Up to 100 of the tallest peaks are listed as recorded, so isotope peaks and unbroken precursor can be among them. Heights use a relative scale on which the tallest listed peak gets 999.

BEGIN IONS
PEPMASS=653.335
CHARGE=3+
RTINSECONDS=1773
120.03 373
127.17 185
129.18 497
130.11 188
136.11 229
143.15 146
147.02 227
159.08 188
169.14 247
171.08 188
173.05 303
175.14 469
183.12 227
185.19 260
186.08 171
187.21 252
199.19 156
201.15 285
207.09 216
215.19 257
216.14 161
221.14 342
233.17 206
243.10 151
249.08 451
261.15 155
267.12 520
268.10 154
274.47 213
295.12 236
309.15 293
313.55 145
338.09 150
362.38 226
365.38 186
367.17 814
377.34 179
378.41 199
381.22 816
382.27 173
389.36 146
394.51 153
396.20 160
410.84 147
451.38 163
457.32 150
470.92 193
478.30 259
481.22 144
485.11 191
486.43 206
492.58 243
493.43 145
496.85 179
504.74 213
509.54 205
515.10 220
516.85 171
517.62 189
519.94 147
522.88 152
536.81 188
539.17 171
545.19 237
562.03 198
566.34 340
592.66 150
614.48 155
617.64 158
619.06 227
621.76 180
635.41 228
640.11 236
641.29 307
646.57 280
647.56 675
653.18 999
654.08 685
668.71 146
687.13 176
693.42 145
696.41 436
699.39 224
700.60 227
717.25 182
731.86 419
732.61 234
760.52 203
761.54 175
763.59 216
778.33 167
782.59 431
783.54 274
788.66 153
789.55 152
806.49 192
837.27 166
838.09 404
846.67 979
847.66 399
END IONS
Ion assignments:
| m/z | ion |
|---|---|
| 120.03 | Imm-F |
| 175.14 | y1 |
| 249.08 | b2-H2O or b4²⁺ |
| 267.12 | b2 |
| 367.17 | a3 |
| 522.88 | y9²⁺ |
| 566.34 | y10²⁺ |
| 640.11 | y11²⁺ |
| 647.56 | p-H2O³⁺ |
| 696.41 | y12²⁺ |
| 731.86 | y13²⁺ |
| 782.59 | y14²⁺ |
| 846.67 | y15²⁺ |
Ranking:
1) EHQTALFSATMPEAIRR [0.98]
PTMs: none | Calculated monoisotopic mass: 1956.9840 Da | Matched intensity: 24% | Bonds covered: 8 of 16 | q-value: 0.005 | Observed mass: 1956.983 Da | Residues the ladder does not order: E1-H2, A9-R16

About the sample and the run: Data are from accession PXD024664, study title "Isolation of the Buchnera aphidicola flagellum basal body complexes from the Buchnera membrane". Sample organism: Buchnera aphidicola str. APS (Acyrthosiphon pisum). Experimental condition: strain: APS (symbiont of Acyrthosiphon pisum); material: Buchnera cells isolated from pea aphids; host: Acyrthosiphon pisum line LSR1, 4th instar. Protein digestion was performed with trypsin. Data were collected on Orbitrap Fusion. Fragment tolerance: 0.5 m/z.